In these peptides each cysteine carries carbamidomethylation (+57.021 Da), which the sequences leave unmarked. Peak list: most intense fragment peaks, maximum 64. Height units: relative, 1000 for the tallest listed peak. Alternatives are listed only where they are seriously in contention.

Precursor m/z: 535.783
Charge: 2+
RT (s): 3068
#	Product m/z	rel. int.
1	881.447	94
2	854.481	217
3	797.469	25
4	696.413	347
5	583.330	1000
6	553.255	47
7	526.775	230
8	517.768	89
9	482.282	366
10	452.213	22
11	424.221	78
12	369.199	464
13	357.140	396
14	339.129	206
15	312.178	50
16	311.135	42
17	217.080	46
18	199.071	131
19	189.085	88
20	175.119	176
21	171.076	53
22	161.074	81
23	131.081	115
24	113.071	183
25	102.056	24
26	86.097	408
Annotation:
mz,ion
175.119,y1+ +R
312.178,y2+ +H
369.199,y3+ +G
482.282,y4+ +L
583.330,y5+ +T
696.413,y6+ +I
854.481,y8+ +GT
217.080,b2+ +ES
199.071,b2-H2O+
357.140,b4-H2O+
102.056,a1+
189.085,a2+
526.775,parent-H2O++
86.097,imm. L/I
Possible sequences:
1. ESGTITLGHR [99%]
Cleavages seen: 7 of 9
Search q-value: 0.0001
Protein match: Glutamate / aspartate ABC transporter-periplasmic binding protein (gltI, Q88NY2)
Residues: 36-45
Species: Pseudomonas putida
Observed mass: 1069.551 Da
Order taken from the database: E1-S2, G3-T4

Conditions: Sample: Pseudomonas putida KT2440. Conditions of this sample: strain: PaW85 (KT2440 isogenic); material: whole cells; genotype: truA deletion; medium: M9 glucose + casamino acids; time: mid-log phase. Proteolytic enzyme: trypsin. Acquisition instrument: LTQ Orbitrap XL.